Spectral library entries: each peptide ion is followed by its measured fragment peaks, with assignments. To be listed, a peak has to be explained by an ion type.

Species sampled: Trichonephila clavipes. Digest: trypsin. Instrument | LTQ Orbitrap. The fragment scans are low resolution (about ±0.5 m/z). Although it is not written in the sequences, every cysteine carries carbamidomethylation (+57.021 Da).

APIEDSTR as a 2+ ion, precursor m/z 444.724
141.1 3 a2
169.0 8 b2
276.3 2 y2
282.0 7 b3
363.2 13 y3
409.4 100 y7^2
411.3 9 b4
478.2 38 y4
526.2 6 b5
589.3 3 y5-H2O
607.4 60 y5
720.4 80 y6
817.4 2 y7
How sure: 0.99

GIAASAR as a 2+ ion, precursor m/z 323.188
143.1 21 a2
171.0 30 b2
238.2 2 y5^2
242.0 8 b3
246.3 2 y2
313.0 8 b4
314.2 9 prec-H2O^2
333.3 12 y3
400.1 2 b5
404.2 19 y4
475.3 100 y5
How sure: 0.95